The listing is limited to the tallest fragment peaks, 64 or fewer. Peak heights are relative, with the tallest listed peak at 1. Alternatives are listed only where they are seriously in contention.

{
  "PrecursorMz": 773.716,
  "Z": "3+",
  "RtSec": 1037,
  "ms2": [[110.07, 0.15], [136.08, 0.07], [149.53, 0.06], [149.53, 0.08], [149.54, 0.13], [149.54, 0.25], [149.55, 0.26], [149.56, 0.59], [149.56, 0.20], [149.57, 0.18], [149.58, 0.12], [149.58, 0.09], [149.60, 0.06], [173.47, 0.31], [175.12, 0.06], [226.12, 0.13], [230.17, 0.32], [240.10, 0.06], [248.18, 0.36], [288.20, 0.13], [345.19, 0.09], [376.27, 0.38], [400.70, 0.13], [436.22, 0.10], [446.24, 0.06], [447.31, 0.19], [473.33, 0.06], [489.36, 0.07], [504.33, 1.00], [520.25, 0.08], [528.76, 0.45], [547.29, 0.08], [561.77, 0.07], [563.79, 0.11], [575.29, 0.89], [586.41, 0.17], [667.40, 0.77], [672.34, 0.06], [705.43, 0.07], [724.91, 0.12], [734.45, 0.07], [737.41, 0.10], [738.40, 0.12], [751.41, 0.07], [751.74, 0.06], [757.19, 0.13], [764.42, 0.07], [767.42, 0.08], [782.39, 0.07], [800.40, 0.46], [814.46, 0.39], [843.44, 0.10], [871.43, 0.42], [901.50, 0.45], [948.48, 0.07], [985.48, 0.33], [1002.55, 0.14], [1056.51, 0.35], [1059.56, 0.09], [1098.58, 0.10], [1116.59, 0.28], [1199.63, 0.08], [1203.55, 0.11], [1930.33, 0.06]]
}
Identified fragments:
376.27 → y1 +K[+229.1629]
447.31 → y2 +A
504.33 → y3 +G
667.40 → y4 +Y
814.46 → y5 +F
901.50 → y6 +S
1002.55 → y7 +T
1059.56 → y8 +G
1116.59 → y9 +G
446.24 → b2 +[+229.1629]-DT
575.29 → b3 +E
672.34 → b4 +P
800.40 → b5 +Q
871.43 → b6 +A
985.48 → b7 +N
1056.51 → b8 +A
1203.55 → b9 +M[+15.9949]
1098.58 → y9-18
1199.63 → y10-64
782.39 → b5-18
547.29 → a3
843.44 → a6
226.12 → internal PQ
136.08 → immonium Y
230.17 → tag ion
Best candidate: [+229.1629]-DTEPQANAM[+15.9949]GGTSFYGAK[+229.1629]
Match probability: 0.99
Elemental formula: C94[13C]8H157N23[15N]2O34S | Monoisotopic mass: 2318.1255 Da | Intensity explained: 57% | Bonds covered: 16 of 17 | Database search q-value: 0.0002 | From protein: Replication protein A subunit (CTHT_0051760, G0SDH1) | Precursor neutral mass: 2318.126 Da | Order not shown by the fragments: D1-T2

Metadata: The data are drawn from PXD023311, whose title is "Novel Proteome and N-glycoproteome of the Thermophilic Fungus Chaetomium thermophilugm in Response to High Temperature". Source species: Thermochaetoides thermophila. Conditions of this sample: strain: CGMCC 3.17990; material: mycelium; medium: CCM medium; time: 3 days growth; temperature: 30, 50 and 55 °C mixed in one TMT set; fraction: 15. Proteolysis: trypsin. Spectra were acquired by HCD fragmentation; the instrument was Q Exactive Plus.